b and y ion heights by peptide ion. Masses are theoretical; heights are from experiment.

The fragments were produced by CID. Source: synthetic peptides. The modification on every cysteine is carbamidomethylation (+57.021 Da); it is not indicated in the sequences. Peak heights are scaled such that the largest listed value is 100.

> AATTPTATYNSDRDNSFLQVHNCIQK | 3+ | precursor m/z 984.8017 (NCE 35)
548.286;1.00 <y4>
570.303;2.00 <y9 2+>
643.837;1.00 <y10 2+>
662.329;4.00 <y5>
687.353;1.00 <y11 2+>
744.375;4.00 <y12 2+>
799.388;8.00 <y6>
801.888;2.00 <y13 2+>
879.939;7.00 <y14 2+>
898.456;11.00 <y7>
907.403;2.00 <b17 2+>
937.452;27.00 <y15 2+>
963.945;8.00 <b18 2+>
1026.515;4.00 <y8>
1027.974;2.00 <b19 2+>
1037.990;4.00 <y17 2+>
1077.509;1.00 <b20 2+>
1119.521;7.00 <y18 2+>
1139.599;2.00 <y9>
1146.038;2.00 <b21 2+>
1170.045;12.00 <y19 2+>
1194.527;2.00 <b12>
1203.059;3.00 <b22 2+>
1205.564;6.00 <y20 2+>
1256.088;7.00 <y21 2+>
1283.075;2.00 <b23 2+>
1286.667;2.00 <y10>
1304.614;100.00 <y22 2+>
1339.617;4.00 <b24 2+>
1355.138;8.00 <y23 2+>
1403.646;5.00 <b25 2+>
1405.662;5.00 <y24 2+>
1465.655;2.00 <b14>

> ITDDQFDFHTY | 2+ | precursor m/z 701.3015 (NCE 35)
215.139;16.87 <b2>
283.129;10.85 <y2>
330.166;7.23 <b3>
420.188;32.52 <y3>
445.193;25.29 <b4>
479.209;2.41 <y7 2+>
536.722;1.20 <y8 2+>
560.241;4.82 <b9 2+>
567.256;48.19 <y4>
573.251;31.32 <b5>
594.236;7.23 <y9 2+>
610.765;50.59 <b10 2+>
644.759;42.16 <y10 2+>
682.283;87.94 <y5>
720.320;16.87 <b6>
829.352;83.15 <y6>
835.347;43.38 <b7>
957.410;28.91 <y7>
982.415;20.48 <b8>
1072.437;27.71 <y8>
1119.474;16.87 <b9>
1187.464;100.00 <y9>
1220.522;2.41 <b10>
1288.512;21.69 <y10>

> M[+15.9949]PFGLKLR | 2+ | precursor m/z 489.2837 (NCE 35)
175.119;10.71 <y1>
245.095;14.28 <b2>
288.203;14.28 <y2>
367.240;100.00 <y6 2+>
392.164;17.86 <b3>
416.298;42.85 <y3>
449.185;7.14 <b4>
529.382;7.14 <y4>
562.269;3.57 <b5>
586.404;57.13 <y5>
733.472;32.15 <y6>
803.448;3.57 <b7>
830.525;10.71 <y7>

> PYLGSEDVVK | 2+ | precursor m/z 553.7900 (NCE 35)
246.181;1.00 <y2>
261.123;37.99 <b2>
345.250;5.00 <y3>
374.207;16.00 <b3>
431.229;3.00 <b4>
460.277;3.00 <y4>
505.264;1.00 <y9 2+>
518.261;2.00 <b5>
589.319;3.00 <y5>
676.351;9.00 <y6>
733.373;68.02 <y7>
762.330;6.00 <b7>
846.457;100.00 <y8>
861.399;3.00 <b8>
960.467;5.00 <b9>
1009.520;13.00 <y9>

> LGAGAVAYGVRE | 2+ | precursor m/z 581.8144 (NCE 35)
242.150;3.00 <b3>
299.171;4.00 <b4>
304.162;17.00 <y2>
370.208;18.01 <b5>
403.230;8.00 <y3>
460.251;47.00 <y4>
461.243;8.00 <y9 2+>
469.277;34.01 <b6>
496.762;6.00 <y10 2+>
508.288;58.98 <b11 2+>
525.272;4.00 <y11 2+>
540.314;18.99 <b7>
623.315;58.98 <y5>
694.352;100.00 <y6>
703.377;18.01 <b8>
760.399;4.00 <b9>
793.420;58.01 <y7>
859.467;14.00 <b10>
864.457;9.00 <y8>
921.479;12.00 <y9>
992.516;4.00 <y10>
1015.568;1.00 <b11>
1049.537;3.00 <y11>

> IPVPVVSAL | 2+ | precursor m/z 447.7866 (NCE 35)
132.102;17.45 <y1>
203.139;15.12 <y2>
211.144;9.31 <b2>
290.171;18.61 <y3>
310.213;19.78 <b3>
389.239;51.16 <y4>
407.265;5.81 <b4>
488.308;2.33 <y5>
506.334;47.67 <b5>
585.361;18.61 <y6>
605.402;51.16 <b6>
684.429;18.61 <y7>
692.434;16.28 <b7>
763.471;100.00 <b8>
781.482;17.45 <y8>

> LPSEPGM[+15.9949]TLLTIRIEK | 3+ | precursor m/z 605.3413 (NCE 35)
211.144;6.00 <b2>
427.219;8.00 <b4>
545.341;2.00 <y4>
694.403;87.99 <y12 2+>
713.392;2.00 <b13 2+>
759.472;20.00 <y6>
802.440;100.00 <y14 2+>
829.376;6.00 <b8>
834.455;10.00 <b15 2+>
850.966;32.01 <y15 2+>
872.556;8.00 <y7>
942.460;4.00 <b9>

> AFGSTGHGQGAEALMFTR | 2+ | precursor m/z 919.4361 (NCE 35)
276.134;3.23 <b3>
422.191;1.07 <b9 2+>
423.235;10.75 <y3>
450.702;1.07 <b10 2+>
486.220;2.15 <b11 2+>
521.235;2.15 <b6>
554.276;20.43 <y4>
586.260;3.23 <b13 2+>
658.294;26.88 <b7>
659.322;20.43 <y12 2+>
667.360;16.13 <y5>
687.833;11.83 <y13 2+>
708.322;1.07 <b15 2+>
715.316;10.75 <b8>
738.397;48.39 <y6>
781.856;13.98 <b16 2+>
810.383;43.02 <y16 2+>
832.380;1.07 <b17 2+>
843.374;24.73 <b9>
867.439;23.66 <y7>
883.918;18.27 <y17 2+>
900.396;8.60 <b10>
938.476;10.75 <y8>
971.433;10.75 <b11>
995.498;59.13 <y9>
1100.476;23.66 <b12>
1123.556;19.36 <y10>
1171.513;8.60 <b13>
1180.578;100.00 <y11>
1284.597;16.13 <b14>
1317.637;17.20 <y12>
1374.658;15.05 <y13>
1415.637;15.05 <b15>
1475.706;5.38 <y14>
1562.706;6.45 <b16>
1619.760;2.15 <y16>
1663.753;3.23 <b17>

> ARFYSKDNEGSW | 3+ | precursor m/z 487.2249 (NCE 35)
188.111;10.00 <b3 2+>
205.097;13.00 <y1>
228.146;1.00 <b2>
292.129;4.00 <y2>
349.151;2.00 <y3>
377.206;1.00 <b6 2+>
434.719;1.00 <b7 2+>
491.741;1.00 <b8 2+>
538.277;3.00 <b4>
556.262;8.00 <b9 2+>
584.773;8.00 <b10 2+>
625.309;2.00 <b5>
628.289;100.00 <b11 2+>

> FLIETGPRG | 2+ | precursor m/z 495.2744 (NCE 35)
261.160;58.01 <b2>
329.193;15.00 <y3>
365.198;14.00 <y7 2+>
374.244;16.00 <b3>
386.215;34.01 <y4>
421.740;1.00 <y8 2+>
457.758;5.00 <b8 2+>
487.262;40.99 <y5>
503.286;8.00 <b4>
604.334;14.00 <b5>
616.305;54.98 <y6>
661.356;4.00 <b6>
729.389;100.00 <y7>
842.473;2.00 <y8>